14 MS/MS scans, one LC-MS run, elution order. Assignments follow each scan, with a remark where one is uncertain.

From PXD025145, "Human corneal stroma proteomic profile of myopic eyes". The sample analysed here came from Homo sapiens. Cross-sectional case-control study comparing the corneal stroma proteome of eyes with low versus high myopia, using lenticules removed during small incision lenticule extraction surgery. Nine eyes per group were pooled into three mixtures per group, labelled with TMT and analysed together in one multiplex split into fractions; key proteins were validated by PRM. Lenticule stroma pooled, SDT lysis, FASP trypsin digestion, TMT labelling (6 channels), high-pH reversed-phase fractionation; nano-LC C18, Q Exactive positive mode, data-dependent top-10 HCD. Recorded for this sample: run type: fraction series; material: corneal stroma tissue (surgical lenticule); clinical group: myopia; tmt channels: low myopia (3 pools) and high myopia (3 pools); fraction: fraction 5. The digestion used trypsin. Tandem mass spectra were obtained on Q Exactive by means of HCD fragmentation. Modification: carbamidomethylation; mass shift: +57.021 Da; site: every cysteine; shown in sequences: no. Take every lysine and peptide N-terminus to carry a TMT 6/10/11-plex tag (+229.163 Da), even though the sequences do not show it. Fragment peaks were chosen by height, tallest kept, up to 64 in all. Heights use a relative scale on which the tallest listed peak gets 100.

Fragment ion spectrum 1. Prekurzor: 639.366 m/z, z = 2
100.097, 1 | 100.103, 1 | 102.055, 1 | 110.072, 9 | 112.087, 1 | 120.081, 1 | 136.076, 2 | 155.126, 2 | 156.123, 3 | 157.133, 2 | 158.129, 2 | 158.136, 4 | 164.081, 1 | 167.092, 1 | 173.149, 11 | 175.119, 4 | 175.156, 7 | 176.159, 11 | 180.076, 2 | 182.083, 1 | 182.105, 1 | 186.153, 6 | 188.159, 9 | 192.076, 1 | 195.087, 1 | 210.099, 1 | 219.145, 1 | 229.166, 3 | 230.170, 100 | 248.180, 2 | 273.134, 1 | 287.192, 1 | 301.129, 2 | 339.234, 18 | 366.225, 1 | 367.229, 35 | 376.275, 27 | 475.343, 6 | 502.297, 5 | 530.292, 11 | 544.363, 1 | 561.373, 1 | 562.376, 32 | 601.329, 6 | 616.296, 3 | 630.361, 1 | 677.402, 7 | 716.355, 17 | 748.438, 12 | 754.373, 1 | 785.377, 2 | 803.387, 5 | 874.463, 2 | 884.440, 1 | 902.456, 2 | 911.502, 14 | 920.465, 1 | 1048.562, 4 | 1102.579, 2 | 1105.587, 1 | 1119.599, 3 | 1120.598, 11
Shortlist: {"HYADSVK": 0.99}
Intensity explained: 73% | Precursor neutral mass: 1276.717 Da | Order not shown by the fragments: none
What each peak is: 230.17 whole tag | 367.23 b1 | 562.38 y3 | 376.28 y1 | 339.23 a1 | 716.36 b4 | 911.50 y6 | 748.44 y5 | 530.29 b2 | 110.07 imm H | 677.40 y4 | 475.34 y2 | 601.33 b3 | 803.39 b5 | 502.30 a2 | 902.46 b6 | 874.46 a6 | 136.08 imm Y | 785.38 b5-H2O | 884.44 b6-H2O | 630.36 prec-H2O++ | 544.36 y3-H2O

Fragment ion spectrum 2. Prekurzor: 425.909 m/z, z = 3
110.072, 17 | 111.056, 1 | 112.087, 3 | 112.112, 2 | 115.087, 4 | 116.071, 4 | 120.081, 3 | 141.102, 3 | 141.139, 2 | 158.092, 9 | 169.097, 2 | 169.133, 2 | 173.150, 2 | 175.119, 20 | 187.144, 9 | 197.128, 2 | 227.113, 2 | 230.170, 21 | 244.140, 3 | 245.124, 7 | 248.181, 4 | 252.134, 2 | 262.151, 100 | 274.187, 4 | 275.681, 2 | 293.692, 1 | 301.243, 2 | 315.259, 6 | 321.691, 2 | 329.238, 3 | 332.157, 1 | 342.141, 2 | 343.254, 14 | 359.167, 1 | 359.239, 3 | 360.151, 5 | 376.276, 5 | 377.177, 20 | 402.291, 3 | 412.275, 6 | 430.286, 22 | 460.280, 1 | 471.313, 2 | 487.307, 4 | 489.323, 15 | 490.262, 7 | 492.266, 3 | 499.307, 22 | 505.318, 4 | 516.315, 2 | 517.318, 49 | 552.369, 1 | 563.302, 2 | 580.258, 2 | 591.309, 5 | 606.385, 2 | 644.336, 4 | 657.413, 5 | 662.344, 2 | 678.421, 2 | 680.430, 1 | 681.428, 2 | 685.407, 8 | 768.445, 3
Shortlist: {"LSSPATLN[+0.9840]SR": 0.99}
Intensity explained: 77% | Precursor neutral mass: 1274.705 Da | Order not shown by the fragments: none
What each peak is: 262.15 y2 | 517.32 b3 | 430.29 b2 | 499.31 b3-H2O | 230.17 whole tag | 377.18 y3 | 175.12 y1 | 489.32 a3 | 343.25 b1 | 158.09 y1-NH3 | 685.41 b5 | 245.12 y2-NH3 | 490.26 y4 | 412.28 b2-H2O | 315.26 a1 | 360.15 y3-NH3 | 591.31 y5 | 657.41 a5 | 644.34 y6-H2O | 141.10 int(PA-CO) | 768.45 b6-H2O | 402.29 a2 | 244.14 y2-H2O | 112.09 imm R-NH3 | 169.10 int(PA) | 662.34 y6 | 359.17 y3-H2O

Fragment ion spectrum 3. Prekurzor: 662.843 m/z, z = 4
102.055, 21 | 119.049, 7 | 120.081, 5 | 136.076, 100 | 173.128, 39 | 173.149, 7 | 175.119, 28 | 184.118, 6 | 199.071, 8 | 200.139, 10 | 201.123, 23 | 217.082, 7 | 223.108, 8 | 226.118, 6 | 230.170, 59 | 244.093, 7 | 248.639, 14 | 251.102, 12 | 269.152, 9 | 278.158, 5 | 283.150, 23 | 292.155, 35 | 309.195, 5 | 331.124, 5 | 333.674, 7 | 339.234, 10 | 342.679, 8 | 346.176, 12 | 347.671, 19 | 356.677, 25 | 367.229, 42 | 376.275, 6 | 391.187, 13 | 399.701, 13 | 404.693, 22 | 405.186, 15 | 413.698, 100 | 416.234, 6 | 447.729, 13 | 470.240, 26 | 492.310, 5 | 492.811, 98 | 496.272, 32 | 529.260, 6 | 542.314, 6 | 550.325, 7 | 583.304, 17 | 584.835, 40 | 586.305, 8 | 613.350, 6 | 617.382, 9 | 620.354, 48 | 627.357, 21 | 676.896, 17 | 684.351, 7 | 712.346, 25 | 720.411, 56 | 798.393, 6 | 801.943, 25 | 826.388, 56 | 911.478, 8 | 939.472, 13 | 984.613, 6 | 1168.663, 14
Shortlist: not identified
Precursor neutral mass: 2647.343 Da

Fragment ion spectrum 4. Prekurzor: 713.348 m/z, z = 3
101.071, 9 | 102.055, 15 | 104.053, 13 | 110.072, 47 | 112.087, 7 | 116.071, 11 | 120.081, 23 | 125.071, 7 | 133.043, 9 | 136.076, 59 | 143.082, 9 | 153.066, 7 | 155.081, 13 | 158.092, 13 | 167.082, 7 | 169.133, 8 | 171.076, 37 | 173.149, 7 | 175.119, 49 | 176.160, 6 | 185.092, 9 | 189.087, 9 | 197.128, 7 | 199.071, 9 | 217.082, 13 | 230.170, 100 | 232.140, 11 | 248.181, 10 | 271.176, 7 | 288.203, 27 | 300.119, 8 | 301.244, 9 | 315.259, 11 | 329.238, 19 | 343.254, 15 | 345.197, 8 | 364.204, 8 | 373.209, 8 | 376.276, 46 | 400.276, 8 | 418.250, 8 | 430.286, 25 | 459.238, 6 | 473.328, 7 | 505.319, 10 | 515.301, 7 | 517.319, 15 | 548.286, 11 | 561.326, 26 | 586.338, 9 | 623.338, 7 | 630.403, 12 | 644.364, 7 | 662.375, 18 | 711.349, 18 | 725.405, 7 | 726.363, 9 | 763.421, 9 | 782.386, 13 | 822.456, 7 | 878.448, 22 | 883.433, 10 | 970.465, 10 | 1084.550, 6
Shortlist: {"VTMTTDTSTSTAYMELR via the M+1 peak": 0.99}
Intensity explained: 50% | Precursor neutral mass: 2137.022 Da (M+1 peak) | Order not shown by the fragments: T7-T9, M14-E15
What each peak is: 230.17 whole tag | 136.08 imm Y | 175.12 y1 | 288.20 y2 | 561.33 b3 | 430.29 b2 | 878.45 b6 | 329.24 b1 | 662.38 b4 | 711.35 y5 | 102.06 imm E | 104.05 imm M | 782.39 y6 | 158.09 y1-NH3 | 548.29 y4 | 883.43 y7 | 970.47 y8 | 301.24 a1 | 763.42 b5 | 644.36 b4-H2O | 271.18 y2-NH3 | 112.09 imm R-NH3

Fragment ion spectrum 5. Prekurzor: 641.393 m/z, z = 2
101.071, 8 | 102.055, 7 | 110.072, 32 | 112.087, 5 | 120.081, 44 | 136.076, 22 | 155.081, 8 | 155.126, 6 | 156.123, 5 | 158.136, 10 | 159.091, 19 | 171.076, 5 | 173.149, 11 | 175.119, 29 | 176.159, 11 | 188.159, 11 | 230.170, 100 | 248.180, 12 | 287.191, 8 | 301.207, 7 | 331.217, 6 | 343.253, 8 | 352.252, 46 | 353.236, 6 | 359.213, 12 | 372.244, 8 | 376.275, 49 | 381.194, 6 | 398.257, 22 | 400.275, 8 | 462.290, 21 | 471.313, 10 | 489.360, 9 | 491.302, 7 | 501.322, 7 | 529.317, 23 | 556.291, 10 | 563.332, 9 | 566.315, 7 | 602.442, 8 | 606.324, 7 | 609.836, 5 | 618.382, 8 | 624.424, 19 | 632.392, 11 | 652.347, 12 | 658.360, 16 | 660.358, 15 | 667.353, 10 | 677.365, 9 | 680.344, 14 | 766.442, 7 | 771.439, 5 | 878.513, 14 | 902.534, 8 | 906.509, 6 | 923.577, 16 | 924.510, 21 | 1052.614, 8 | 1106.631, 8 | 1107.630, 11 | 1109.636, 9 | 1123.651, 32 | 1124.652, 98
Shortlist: {"EGLELLK plus a sodium ion in place of a proton (+21.982 Da), site not determined": 0.90}
Precursor neutral mass: 1280.771 Da
What each peak is: 230.17 whole tag | 376.28 y1 | 529.32 b3 | 462.29 y6++ | 923.58 y6 | 680.34 b4 | 878.51 a6 | 359.21 b1 | 652.35 a4 | 632.39 prec-H2O++ | 489.36 y2 | 602.44 y3 | 102.06 imm E | 501.32 a3 | 906.51 b6 | 331.22 a1

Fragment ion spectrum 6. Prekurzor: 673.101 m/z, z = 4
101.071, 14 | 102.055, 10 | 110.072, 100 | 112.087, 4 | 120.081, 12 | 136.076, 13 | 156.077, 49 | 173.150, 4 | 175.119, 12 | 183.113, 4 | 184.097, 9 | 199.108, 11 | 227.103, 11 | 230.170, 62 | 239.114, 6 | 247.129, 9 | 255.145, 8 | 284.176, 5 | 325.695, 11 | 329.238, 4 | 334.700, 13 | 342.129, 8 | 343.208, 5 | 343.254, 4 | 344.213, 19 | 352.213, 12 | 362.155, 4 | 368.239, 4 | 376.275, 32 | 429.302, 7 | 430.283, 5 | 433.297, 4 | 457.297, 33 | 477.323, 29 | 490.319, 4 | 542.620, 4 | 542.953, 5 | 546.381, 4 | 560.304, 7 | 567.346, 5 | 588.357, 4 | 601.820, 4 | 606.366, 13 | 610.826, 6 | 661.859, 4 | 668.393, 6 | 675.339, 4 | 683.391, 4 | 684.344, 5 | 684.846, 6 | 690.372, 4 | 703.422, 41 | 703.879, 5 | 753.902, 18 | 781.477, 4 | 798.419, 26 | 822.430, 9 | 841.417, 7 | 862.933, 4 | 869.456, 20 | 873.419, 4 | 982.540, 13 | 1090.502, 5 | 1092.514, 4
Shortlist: {"NLPEDAIHTM[+15.9949]IENLQPETK, carrying a sodium ion in place of a proton (+21.982 Da) at an undetermined site": 0.90}
Precursor neutral mass: 2688.375 Da
What each peak is: 110.07 imm H | 230.17 whole tag | 703.42 y4 | 457.30 b2 | 376.28 y1 | 477.32 y2 | 798.42 b5 | 869.46 b6 | 344.21 b1 | 101.07 imm Q | 982.54 b7 | 606.37 y3 | 352.21 y4++ | 199.11 int(PE-CO) | 227.10 int(PE) | 102.06 imm E | 342.13 int(PED) | 429.30 a2 | 560.30 b8++ | 684.85 b10++ M+1 | 610.83 b9++ | 239.11 int(HT) | 343.21 y4-H2O++ | 684.34 b10++ | 588.36 y3-H2O | 873.42 b13++ | 675.34 b10-H2O++ | 683.39 b4 | 601.82 b9-H2O++ | 661.86 y9++

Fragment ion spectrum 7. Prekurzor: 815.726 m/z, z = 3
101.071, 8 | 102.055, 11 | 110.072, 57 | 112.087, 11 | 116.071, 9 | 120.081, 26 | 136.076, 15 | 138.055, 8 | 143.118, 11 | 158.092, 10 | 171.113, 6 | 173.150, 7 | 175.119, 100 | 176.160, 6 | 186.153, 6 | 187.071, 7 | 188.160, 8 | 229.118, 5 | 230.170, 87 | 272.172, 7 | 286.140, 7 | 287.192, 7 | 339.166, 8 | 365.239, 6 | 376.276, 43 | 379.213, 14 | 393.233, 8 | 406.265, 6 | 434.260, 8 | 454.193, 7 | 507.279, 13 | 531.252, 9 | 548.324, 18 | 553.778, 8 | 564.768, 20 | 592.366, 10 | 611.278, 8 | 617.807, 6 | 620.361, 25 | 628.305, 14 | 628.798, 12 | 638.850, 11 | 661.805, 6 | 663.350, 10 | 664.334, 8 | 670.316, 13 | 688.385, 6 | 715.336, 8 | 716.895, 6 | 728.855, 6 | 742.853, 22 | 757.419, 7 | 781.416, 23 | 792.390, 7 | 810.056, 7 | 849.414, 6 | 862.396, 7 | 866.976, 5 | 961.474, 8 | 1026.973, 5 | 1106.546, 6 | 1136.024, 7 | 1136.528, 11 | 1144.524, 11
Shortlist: no peptide assigned
Precursor neutral mass: 2444.156 Da

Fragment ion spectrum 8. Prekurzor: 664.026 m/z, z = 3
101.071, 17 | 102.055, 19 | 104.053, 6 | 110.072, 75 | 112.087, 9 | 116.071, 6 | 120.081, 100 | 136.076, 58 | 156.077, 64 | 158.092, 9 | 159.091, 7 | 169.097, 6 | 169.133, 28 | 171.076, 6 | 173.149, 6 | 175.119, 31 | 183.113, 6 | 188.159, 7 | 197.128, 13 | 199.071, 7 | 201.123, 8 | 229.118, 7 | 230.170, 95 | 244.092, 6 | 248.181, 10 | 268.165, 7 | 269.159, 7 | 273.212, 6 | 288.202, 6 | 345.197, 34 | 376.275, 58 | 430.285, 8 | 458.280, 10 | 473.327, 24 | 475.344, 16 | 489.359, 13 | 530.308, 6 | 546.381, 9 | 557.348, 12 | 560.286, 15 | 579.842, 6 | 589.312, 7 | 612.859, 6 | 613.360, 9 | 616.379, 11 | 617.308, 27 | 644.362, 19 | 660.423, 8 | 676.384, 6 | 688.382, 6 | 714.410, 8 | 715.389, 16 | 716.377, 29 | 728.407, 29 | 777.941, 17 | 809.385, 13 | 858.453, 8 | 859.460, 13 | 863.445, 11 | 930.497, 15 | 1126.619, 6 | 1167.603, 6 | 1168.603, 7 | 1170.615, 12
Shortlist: {"N[+0.9840]GSGAVFPVAGADVQTLR via the M+1 peak": 0.65}
Precursor neutral mass: 1989.056 Da (M+1 peak)
What each peak is: 120.08 imm F | 230.17 whole tag | 345.20 b1 | 175.12 y1 | 716.38 b6 | 617.31 b5 | 101.07 imm Q | 930.50 y9 | 859.46 y8 | 863.45 b7 | 616.38 y5 | 158.09 y1-NH3 | 112.09 imm R-NH3 | 268.17 int(PVA) | 589.31 a5 | 288.20 y2 | 688.38 a6 | 1126.62 y11 | 244.09 int(GAD)

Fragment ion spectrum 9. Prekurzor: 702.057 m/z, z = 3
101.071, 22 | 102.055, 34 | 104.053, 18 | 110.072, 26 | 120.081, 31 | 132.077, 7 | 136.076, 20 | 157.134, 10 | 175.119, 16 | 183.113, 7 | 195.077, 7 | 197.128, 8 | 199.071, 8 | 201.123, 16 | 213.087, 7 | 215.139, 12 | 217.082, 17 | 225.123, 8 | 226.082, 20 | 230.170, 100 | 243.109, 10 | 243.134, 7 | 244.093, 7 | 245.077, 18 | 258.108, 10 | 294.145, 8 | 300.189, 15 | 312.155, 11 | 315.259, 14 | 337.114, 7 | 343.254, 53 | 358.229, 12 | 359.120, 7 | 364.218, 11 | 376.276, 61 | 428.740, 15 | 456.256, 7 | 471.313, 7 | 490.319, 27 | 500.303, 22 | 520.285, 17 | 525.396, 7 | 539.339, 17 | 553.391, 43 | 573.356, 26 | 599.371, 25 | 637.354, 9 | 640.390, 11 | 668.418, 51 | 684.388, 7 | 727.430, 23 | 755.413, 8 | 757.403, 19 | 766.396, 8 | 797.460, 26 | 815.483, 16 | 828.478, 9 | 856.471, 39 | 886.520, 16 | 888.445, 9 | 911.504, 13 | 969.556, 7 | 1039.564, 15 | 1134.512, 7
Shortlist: {"LPIDENQLALEM[+15.9949]NK via the M+2 peak": 0.99}
Intensity explained: 49% | Precursor neutral mass: 2103.149 Da (M+2 peak) | Order not shown by the fragments: P2-I3, L8-L10
What each peak is: 230.17 whole tag | 376.28 y1 | 343.25 b1 | 668.42 b4 | 553.39 b3 | 102.06 imm E | 490.32 y2 | 797.46 b5 | 573.36 y3-CH4SO | 101.07 imm Q | 104.05 imm M | 886.52 y6-CH4SO | 815.48 y5-CH4SO | 1039.56 b7 | 315.26 a1 | 911.50 b6 | 637.35 y3 | 766.40 y4 | 525.40 a3 | 359.12 int(DEN)

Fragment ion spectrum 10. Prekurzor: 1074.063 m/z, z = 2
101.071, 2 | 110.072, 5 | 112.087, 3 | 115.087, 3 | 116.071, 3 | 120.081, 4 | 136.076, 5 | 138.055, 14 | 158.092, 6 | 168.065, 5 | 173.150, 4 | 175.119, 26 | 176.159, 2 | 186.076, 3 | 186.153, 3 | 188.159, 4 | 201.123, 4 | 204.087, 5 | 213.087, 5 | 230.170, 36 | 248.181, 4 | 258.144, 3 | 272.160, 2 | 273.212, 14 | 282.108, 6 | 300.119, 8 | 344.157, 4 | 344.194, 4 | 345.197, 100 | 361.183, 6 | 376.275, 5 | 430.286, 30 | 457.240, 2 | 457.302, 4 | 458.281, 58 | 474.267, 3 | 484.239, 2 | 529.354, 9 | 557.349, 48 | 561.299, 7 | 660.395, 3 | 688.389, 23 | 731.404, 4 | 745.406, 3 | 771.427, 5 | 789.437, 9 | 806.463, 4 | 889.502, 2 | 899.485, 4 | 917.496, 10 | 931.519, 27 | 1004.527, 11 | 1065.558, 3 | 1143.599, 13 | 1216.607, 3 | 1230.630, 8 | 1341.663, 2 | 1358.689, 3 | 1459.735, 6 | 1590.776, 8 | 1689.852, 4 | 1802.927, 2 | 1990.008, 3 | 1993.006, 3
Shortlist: {"DIVMTQSPDSLAVSLGER": 0.99}
Intensity explained: 83% | Precursor neutral mass: 2146.111 Da | Order not shown by the fragments: P8-D9, S10-L11, A12-V13, G16-E17
What each peak is: 345.20 b1 | 458.28 b2 | 557.35 b3 | 230.17 whole tag | 430.29 a2 | 931.52 y9 | 175.12 y1 | 688.39 b4 | 1143.60 y11 | 1004.53 b7 | 917.50 b6 | 529.35 a3 | 789.44 b5 | 1590.78 y15 | 1230.63 y12 | 300.12 int(SPD) | 561.30 y5 | 1459.74 y14 | 282.11 int(SPD-H2O) | 158.09 y1-NH3 | 361.18 y3 | 771.43 b5-H2O | 213.09 int(PD) | 731.40 y7 | 1689.85 y16 | 344.16 y3-NH3 | 899.49 b6-H2O | 201.12 int(SL) | 112.09 imm R-NH3 | 1065.56 prec-NH3++ | 1358.69 y13 | 474.27 y4 | 660.40 a4 | 1216.61 b9 | 258.14 int(AVS) | 457.24 y4-NH3 | 1341.66 y13-NH3 | 272.16 int(SLA) | 484.24 int(PDSLA) | 1802.93 y17 | 889.50 a6 | 101.07 imm Q

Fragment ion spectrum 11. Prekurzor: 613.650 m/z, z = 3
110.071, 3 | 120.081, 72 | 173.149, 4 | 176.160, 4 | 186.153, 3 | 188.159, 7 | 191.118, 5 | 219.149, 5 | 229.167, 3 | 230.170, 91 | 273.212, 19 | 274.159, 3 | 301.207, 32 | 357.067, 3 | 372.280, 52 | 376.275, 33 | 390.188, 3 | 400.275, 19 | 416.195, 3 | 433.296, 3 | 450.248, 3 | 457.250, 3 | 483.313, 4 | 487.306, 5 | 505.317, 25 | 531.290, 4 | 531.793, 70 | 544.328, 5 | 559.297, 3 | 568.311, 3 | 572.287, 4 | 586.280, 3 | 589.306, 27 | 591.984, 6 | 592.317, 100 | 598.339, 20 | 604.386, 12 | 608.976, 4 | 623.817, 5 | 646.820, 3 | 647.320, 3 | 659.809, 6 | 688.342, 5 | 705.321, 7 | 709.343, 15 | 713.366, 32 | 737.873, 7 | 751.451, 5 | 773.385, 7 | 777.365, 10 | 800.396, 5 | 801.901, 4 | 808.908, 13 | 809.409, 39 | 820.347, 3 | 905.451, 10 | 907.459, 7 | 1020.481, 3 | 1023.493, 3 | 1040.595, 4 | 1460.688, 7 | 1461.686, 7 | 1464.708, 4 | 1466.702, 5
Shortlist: unassigned
Precursor neutral mass: 1837.928 Da

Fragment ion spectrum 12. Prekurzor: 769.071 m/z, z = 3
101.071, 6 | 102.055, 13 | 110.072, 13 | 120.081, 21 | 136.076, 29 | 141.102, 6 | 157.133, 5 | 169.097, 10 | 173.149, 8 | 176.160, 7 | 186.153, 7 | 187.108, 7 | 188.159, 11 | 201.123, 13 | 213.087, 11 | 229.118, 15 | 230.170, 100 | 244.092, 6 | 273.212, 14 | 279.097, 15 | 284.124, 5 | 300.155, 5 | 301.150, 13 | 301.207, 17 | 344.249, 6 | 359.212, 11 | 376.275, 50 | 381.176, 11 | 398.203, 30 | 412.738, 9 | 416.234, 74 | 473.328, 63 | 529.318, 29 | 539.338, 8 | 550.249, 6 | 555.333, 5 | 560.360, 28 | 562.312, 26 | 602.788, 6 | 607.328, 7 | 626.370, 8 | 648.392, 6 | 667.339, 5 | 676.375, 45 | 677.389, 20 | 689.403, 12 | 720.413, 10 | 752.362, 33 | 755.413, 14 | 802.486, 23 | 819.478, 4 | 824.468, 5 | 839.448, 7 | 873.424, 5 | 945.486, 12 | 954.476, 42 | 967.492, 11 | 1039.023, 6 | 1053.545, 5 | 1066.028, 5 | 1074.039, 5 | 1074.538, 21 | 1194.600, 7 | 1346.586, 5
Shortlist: {"ADLFYDVEALDLESPK and a sodium ion in place of a proton (+21.982 Da), position not fixed by the fragments": 0.90}
Precursor neutral mass: 2304.191 Da
What each peak is: 230.17 whole tag | 416.23 b2 | 473.33 y2 | 376.28 y1 | 954.48 b6 | 136.08 imm Y | 529.32 b3 | 560.36 y3 | 562.31 y8++ | 802.49 y5 | 120.08 imm F | 301.21 b1 | 229.12 int(DL) | 279.10 int(YD) | 273.21 a1 | 201.12 int(DL-CO) | 102.06 imm E | 945.49 y14++ | 689.40 y4 | 839.45 b5 | 300.16 int(VEA) | 1053.55 b7

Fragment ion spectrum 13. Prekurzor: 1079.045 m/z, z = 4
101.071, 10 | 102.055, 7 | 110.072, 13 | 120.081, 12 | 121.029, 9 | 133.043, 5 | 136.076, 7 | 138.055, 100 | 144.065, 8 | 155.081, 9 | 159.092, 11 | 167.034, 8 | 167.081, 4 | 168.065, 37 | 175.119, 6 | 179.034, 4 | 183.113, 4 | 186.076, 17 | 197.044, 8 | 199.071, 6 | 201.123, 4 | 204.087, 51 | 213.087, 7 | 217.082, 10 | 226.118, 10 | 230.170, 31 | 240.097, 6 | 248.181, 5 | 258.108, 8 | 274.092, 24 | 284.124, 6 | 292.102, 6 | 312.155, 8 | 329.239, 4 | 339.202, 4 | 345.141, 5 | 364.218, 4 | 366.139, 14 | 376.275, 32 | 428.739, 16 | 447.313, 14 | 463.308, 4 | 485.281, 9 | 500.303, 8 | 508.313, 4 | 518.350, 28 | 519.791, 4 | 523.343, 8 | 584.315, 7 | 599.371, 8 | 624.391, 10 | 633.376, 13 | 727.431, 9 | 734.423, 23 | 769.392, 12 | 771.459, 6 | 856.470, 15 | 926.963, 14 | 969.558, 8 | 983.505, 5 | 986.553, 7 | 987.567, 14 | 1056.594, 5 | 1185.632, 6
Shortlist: {"EALKDEYDDLSDLTAAQQETLSDWESQFTFK via the M+2 peak": 0.90}
Intensity explained: 23% | Precursor neutral mass: 4312.151 Da (M+2 peak) | Order not shown by the fragments: E1-D5, E6-D9, L10-D12, T14-E25, S26-Q27
What each peak is: 376.28 y1 | 230.17 whole tag | 926.96 b12++ | 120.08 imm F | 769.39 b9++ | 159.09 imm W | 101.07 imm Q | 624.39 y3 | 523.34 y2 | 102.06 imm E | 136.08 imm Y | 986.55 y6 | 771.46 y4 | 983.51 b13++ | 508.31 b5++

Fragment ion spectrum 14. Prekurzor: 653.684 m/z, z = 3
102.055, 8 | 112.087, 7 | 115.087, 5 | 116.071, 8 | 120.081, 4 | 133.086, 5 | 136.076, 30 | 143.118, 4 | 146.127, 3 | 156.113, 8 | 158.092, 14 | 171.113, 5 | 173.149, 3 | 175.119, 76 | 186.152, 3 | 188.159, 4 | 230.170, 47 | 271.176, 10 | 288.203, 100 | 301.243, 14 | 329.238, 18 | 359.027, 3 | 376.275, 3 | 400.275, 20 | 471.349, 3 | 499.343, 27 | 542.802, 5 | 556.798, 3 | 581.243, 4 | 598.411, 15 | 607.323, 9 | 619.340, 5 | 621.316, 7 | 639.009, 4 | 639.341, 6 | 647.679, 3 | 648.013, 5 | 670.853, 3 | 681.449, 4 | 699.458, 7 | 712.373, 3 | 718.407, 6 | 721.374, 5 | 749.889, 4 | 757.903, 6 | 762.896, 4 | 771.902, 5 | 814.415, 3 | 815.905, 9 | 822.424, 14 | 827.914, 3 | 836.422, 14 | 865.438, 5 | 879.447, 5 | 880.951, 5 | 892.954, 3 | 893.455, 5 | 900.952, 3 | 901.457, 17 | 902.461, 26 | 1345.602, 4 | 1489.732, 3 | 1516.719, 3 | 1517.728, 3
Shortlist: {"VAVVTYNNEVTTEIR + a sodium ion in place of a proton (+21.982 Da) (site open)": 0.90}
Precursor neutral mass: 1958.030 Da
What each peak is: 288.20 y2 | 175.12 y1 | 230.17 whole tag | 136.08 imm Y | 499.34 b3 | 400.28 b2 | 329.24 b1 | 598.41 b4 | 301.24 a1 | 158.09 y1-NH3 | 271.18 y2-NH3 | 815.91 y14++ | 102.06 imm E | 112.09 imm R-NH3 | 699.46 b5 | 718.41 y6 | 648.01 prec-NH3+++ | 619.34 y5 | 171.11 int(AV) | 681.45 b5-H2O | 143.12 int(AV-CO) | 471.35 a3 | 647.68 prec-H2O+++